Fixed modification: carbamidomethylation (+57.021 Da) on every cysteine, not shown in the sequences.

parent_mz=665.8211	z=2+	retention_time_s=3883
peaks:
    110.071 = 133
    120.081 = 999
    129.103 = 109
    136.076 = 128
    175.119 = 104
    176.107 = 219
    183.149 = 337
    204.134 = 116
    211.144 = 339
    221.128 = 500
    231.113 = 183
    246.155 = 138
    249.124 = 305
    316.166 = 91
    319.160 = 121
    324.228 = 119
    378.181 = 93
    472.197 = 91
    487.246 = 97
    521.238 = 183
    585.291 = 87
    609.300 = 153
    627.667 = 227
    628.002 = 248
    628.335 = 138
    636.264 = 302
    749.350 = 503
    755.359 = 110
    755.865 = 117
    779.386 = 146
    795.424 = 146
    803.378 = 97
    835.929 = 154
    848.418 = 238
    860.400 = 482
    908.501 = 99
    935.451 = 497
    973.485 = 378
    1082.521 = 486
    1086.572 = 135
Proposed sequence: FTFSVLDAMN[Deamidated]GK
How sure: 98%
PTMs: deamidation on N10 | Bonds covered: 8 of 11 | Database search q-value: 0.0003 | Source protein: Malate dehydrogenase (F2P81_001675, A0A2U9AZG3) | Position in protein: 257-268
Identified fragments:
- 120.08: imm. F
- 749.35: y7+
- 221.13: a2+
- 935.45: y9+
- 1082.52: y10+
- 249.12: b2+
- 636.26: y6+
- 848.42: y8+
- 521.24: y5+
- 231.11: b2-H2O+
- 319.16: y3+
- 204.13: y2+
- 129.10: y1-H2O+
- 378.18: b3-H2O+

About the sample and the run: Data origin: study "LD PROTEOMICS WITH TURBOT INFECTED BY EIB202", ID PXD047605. The sample is from Scophthalmus maximus. Experimental condition: material: liver lipid droplets; time: 48 hours post-injection; treatment: PBS injection (control). Digestion: trypsin. Which instrument and fragmentation? Q Exactive HF and HCD.